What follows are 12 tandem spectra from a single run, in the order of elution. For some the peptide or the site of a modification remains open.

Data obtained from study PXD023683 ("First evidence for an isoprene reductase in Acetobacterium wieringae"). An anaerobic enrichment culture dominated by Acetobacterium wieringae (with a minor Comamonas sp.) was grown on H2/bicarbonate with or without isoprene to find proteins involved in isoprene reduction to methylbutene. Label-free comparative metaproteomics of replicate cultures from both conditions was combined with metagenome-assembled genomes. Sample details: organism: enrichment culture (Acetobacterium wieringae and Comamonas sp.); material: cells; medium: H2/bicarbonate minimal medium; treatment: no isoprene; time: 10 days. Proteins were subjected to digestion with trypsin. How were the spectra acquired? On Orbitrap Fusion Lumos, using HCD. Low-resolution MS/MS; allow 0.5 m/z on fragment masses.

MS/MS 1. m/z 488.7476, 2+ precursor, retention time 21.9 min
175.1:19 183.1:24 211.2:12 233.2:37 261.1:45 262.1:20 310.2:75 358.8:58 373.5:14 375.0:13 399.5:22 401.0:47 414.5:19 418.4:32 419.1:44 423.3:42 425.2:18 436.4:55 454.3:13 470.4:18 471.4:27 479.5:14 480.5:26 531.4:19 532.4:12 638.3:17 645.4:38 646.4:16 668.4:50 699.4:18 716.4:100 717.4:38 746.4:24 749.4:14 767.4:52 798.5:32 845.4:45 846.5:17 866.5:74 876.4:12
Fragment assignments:
175.1  y1 +R
418.4  y3 +KD
531.4  y4 +I
645.4  y5 +N
716.4  y6 +A
358.8  y6 2+
845.4  y7 +E
423.3  y7 2+
261.1  b2 +ME
699.4  y6-NH3
233.2  a2
646.4  y5 isotope
717.4  y6 isotope
846.5  y7 isotope
ID: MEANIKDR (confidence 95%)

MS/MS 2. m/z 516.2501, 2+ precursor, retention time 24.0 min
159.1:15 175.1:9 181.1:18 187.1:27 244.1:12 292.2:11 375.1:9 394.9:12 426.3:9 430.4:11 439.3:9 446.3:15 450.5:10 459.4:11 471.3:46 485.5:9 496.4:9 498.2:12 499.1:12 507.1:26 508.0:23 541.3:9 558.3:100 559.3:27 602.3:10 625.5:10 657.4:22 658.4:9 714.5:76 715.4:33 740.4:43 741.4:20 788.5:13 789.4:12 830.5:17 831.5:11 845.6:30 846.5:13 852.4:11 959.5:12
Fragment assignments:
175.1  y1 +R
471.3  y4 +PAQ
558.3  y5 +S
657.4  y6 +V
714.5  y7 +G
845.6  y8 +M
187.1  b2 +GE
375.1  b4 +MG
541.3  y5-NH3
159.1  a2
446.3  a5
559.3  y5 isotope
715.4  y7 isotope
846.5  y8 isotope
ID: GEMGVSPAQR (confidence 99%)

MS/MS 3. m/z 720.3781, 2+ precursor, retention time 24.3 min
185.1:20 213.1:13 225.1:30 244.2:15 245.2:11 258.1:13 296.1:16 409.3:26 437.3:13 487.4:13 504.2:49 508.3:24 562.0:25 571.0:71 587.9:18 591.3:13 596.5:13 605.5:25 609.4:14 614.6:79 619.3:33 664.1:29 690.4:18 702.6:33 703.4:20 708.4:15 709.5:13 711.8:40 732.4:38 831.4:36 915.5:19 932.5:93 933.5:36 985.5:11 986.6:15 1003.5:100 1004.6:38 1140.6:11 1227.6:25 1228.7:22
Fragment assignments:
504.2  y4
619.3  y5 +D
732.4  y6 +I
831.4  y7 +V
932.5  y8 +T
1003.5  y9 +A
1140.6  y10 +H
571.0  y10 2+
1227.6  y11 +S
614.6  y11 2+
664.1  y12 2+ +V
213.1  b2 +LV
437.3  b4 +SH
508.3  b5 +A
609.4  b6 +T
708.4  b7 +V
258.1  y2-H2O
915.5  y8-NH3
985.5  y9-H2O
986.6  y9-NH3
562.0  y10-H2O 2+
605.5  y11-H2O 2+
591.3  b6-H2O
690.4  b7-H2O
185.1  a2
409.3  a4
711.8  parent-H2O 2+
933.5  y8 isotope
1004.6  y9 isotope
1228.7  y11 isotope
ID: LVSHATVIDNNEK (confidence 99%)

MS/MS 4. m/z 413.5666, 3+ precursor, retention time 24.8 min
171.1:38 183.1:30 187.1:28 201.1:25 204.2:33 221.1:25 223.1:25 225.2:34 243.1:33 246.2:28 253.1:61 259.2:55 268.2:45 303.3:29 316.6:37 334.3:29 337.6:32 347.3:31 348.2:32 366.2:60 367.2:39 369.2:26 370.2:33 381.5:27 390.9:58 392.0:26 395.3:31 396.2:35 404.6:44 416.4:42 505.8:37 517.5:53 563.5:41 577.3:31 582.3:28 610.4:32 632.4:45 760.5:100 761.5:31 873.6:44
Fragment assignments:
303.3  y2 +RK
416.4  y3 +I
517.5  y4 +T
632.4  y5 +D
316.6  y5 2+
760.5  y7 +GA
873.6  y8 +L
505.8  y9 2+ +H
563.5  y10 2+ +D
366.2  b3 +LDH
348.2  b3-H2O
201.1  a2
761.5  y7 isotope
ID: LDHLGADTIRK (confidence 99%)

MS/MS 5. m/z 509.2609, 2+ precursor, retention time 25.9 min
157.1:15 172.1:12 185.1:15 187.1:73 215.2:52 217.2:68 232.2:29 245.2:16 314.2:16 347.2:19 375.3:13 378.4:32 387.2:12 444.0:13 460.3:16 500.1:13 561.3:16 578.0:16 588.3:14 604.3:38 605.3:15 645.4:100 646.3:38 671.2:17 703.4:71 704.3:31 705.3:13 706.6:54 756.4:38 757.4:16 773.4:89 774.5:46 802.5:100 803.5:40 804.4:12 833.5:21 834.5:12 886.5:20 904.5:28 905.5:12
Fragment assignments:
232.2  y2 +GR
347.2  y3 +D
460.3  y4 +I
588.3  y5 +Q
645.4  y6 +G
773.4  y7 +Q
387.2  y7 2+
886.5  y8 +L
444.0  y8 2+
245.2  b2 +ML
157.1  y1-H2O
215.2  y2-NH3
314.2  y6-H2O 2+
217.2  a2
646.3  y6 isotope
774.5  y7 isotope
ID: MLQGQIDGR (confidence 99%)

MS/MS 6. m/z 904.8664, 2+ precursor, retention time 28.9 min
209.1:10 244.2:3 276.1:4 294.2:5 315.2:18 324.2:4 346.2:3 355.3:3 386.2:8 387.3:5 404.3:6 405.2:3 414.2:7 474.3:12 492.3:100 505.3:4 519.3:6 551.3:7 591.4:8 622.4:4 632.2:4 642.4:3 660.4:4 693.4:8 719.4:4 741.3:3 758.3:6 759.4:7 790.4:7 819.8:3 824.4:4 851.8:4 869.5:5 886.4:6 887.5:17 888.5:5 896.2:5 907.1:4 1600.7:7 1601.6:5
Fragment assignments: -
ID: unassigned

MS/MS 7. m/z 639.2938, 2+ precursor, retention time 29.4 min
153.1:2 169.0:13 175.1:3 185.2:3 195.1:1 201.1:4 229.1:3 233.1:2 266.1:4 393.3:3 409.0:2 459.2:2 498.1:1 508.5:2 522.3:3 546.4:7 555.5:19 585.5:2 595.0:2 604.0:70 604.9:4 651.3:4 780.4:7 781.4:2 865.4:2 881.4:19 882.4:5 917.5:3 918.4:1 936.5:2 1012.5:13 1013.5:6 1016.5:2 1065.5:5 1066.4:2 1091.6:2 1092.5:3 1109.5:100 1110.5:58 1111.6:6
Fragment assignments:
175.1  y1 +R
393.3  y3 +FA
522.3  y4 +E
651.3  y5 +E
780.4  y6 +E
881.4  y7 +T
1012.5  y8 +M
1109.5  y9 +P
555.5  y9 2+
604.0  y10 2+ +P
169.0  b2 +AP
266.1  b3 +P
229.1  y2-NH3
1091.6  y9-H2O
1092.5  y9-NH3
546.4  y9-H2O 2+
595.0  y10-H2O 2+
781.4  y6 isotope
882.4  y7 isotope
1013.5  y8 isotope
1110.5  y9 isotope
ID: APPMTEEEFAR (confidence 99%)

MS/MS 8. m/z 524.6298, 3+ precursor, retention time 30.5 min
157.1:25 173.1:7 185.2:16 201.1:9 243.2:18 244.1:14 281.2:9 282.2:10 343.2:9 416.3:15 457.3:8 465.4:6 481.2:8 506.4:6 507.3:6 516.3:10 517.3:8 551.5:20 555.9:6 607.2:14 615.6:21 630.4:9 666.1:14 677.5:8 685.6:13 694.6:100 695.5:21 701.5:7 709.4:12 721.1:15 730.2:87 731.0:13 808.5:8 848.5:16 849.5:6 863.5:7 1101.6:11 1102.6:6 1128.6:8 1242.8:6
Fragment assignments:
465.4  y8 2+
1101.6  y10 +GD
551.5  y10 2+
615.6  y11 2+ +Q
666.1  y12 2+ +T
694.6  y13 2+ +G
730.2  y14 2+ +A
185.2  b2 +LA
343.2  b4 +GT
243.2  y2-NH3
685.6  y13-H2O 2+
721.1  y14-H2O 2+
157.1  a2
1102.6  y10 isotope
ID: LAGTQGDSLRIEAIK (confidence 90%)

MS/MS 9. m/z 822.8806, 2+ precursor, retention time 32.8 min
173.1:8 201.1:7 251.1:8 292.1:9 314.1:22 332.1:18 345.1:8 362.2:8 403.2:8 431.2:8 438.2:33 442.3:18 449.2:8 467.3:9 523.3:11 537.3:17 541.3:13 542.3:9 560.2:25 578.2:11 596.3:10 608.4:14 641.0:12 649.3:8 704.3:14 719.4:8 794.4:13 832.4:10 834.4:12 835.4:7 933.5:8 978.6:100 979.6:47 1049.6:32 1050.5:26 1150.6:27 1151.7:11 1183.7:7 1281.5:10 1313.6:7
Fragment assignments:
438.2  y3 +YQK
537.3  y4 +V
608.4  y5 +A
794.4  y6 +W
978.6  y8 +PS
1049.6  y9 +A
1150.6  y10 +T
1313.6  y11 +Y
332.1  b3 +ESD
596.3  b5 +YT
314.1  b3-H2O
578.2  b5-H2O
649.3  b6-H2O
467.3  a4
979.6  y8 isotope
1050.5  y9 isotope
1151.7  y10 isotope
ID: ESDYTAPSWAVYQK (confidence 99%)

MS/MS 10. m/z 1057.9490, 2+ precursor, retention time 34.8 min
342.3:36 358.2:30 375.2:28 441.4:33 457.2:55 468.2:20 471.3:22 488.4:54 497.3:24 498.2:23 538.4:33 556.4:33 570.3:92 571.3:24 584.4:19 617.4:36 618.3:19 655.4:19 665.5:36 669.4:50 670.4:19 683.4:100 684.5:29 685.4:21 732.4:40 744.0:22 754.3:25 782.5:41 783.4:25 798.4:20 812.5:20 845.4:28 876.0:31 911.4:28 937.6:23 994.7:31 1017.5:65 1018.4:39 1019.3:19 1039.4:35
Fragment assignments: -
ID: no reliable match

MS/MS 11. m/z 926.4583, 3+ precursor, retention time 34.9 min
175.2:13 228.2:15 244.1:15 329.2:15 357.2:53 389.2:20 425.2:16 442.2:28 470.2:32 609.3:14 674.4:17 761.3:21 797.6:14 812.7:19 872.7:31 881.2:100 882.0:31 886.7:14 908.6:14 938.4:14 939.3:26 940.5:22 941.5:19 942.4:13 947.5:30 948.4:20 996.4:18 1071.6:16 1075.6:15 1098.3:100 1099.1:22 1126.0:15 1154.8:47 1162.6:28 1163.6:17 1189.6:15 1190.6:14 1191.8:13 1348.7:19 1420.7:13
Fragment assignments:
175.2  y1 +R
389.2  y3 +TI
674.4  y6 +LGD
761.3  y7 +S
947.5  y9 +GE
1075.6  y10 +K
1162.6  y11 +S
1348.7  y13 +SV
881.2  y17 2+
938.4  y18 2+ +D
996.4  y19 2+ +D
1098.3  y21 2+ +GF
1154.8  y22 2+ +I
228.2  b3 +LGG
357.2  b4 +E
470.2  b5 +I
329.2  a4
948.4  y9 isotope
1163.6  y11 isotope
ID: LGGEIIGFDDPNNSSVSKGESLGDTIR (confidence 99%)

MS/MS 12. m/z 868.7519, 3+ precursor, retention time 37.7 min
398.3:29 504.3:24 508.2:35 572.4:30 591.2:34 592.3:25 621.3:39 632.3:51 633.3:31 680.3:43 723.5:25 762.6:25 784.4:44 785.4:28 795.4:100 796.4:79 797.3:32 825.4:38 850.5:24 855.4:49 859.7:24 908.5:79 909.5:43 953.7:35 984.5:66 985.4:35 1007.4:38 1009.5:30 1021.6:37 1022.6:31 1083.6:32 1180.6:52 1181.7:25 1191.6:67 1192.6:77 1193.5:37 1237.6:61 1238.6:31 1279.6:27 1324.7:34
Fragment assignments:
508.2  y4
621.3  y5 +L
784.4  y6 +Y
855.4  y7 +A
984.5  y8 +E
1083.6  y9 +V
1180.6  y10 +P
1237.6  y11 +G
1324.7  y12 +S
632.3  b6
795.4  b7 +Y
908.5  b8 +L
1021.6  b9 +I
398.3  b4-H2O or b7 2+
785.4  y6 isotope
909.5  b8 isotope
985.4  y8 isotope
1022.6  b9 isotope
1181.7  y10 isotope
1238.6  y11 isotope
ID: TKADESYLITGTSGPVEAYLDMDK (confidence 99%)